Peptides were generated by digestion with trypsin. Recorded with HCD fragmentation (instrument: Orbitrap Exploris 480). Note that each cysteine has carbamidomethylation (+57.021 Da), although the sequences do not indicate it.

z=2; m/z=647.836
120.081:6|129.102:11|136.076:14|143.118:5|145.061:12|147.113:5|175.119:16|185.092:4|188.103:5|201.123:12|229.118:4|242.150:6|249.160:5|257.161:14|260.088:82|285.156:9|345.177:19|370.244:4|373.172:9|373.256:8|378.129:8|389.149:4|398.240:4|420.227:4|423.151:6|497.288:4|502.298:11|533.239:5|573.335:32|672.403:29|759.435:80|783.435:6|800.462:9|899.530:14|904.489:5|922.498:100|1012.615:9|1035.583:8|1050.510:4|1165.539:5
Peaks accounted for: 175.12 [y1 +R], 373.26 [y3 +VV], 502.30 [y4 +E], 573.34 [y5 +A], 672.40 [y6 +V], 759.44 [y7 +S], 922.50 [y8 +Y], 1035.58 [y9 +I], 145.06 [b2 +SG], 260.09 [b3 +D], 373.17 [b4 +I], 257.16 [y2-NH3], 904.49 [y8-H2O], 345.18 [a4], 201.12 [internal DI-CO], 229.12 [internal DI], 136.08 [immonium Y]
Best hit: SGDIYSVAEVVR
Confidence: 99%
Modifications: none
Chemical formula: C56H91N15O20
Bond coverage: 9 of 11
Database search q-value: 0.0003
Measured neutral mass: 1293.657 Da
Residues whose order the peaks leave open: S1-G2